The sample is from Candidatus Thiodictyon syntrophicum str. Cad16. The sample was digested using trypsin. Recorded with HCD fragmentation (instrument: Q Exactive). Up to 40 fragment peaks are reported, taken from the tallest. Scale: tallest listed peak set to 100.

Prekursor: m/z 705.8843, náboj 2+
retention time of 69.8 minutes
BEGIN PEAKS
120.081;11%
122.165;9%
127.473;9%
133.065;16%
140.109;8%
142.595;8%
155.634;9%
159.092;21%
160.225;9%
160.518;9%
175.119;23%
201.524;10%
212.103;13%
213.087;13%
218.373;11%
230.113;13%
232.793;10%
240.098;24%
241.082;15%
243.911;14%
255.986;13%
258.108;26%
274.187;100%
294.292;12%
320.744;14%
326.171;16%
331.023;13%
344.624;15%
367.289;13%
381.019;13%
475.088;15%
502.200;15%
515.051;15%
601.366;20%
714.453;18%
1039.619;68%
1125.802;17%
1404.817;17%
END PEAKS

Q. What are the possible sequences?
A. QENPDLLIVDVR (confidence 99%)

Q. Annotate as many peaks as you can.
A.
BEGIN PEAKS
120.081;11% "?"
122.165;9% "?"
127.473;9% "?"
133.065;16% "?"
140.109;8% "?"
142.595;8% "?"
155.634;9% "?"
159.092;21% "?"
160.225;9% "?"
160.518;9% "?"
175.119;23% "y1"
201.524;10% "?"
212.103;13% "int(NP)"
213.087;13% "int(PD)"
218.373;11% "?"
230.113;13% "a2"
232.793;10% "?"
240.098;24% "b2-H2O"
241.082;15% "b2-NH3"
243.911;14% "?"
255.986;13% "?"
258.108;26% "b2"
274.187;100% "y2"
294.292;12% "?"
320.744;14% "?"
326.171;16% "int(PDL)"
331.023;13% "?"
344.624;15% "?"
367.289;13% "?"
381.019;13% "?"
475.088;15% "?"
502.200;15% "?"
515.051;15% "?"
601.366;20% "y5"
714.453;18% "y6"
1039.619;68% "y9"
1125.802;17% "?"
1404.817;17% "?"
END PEAKS

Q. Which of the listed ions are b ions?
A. b2.

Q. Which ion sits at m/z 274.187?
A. At m/z 274.187 the ion is y2, which denotes the last 2 residues (VR), charge 1+.

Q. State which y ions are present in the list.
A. y1, y2, y5, y6 and y9.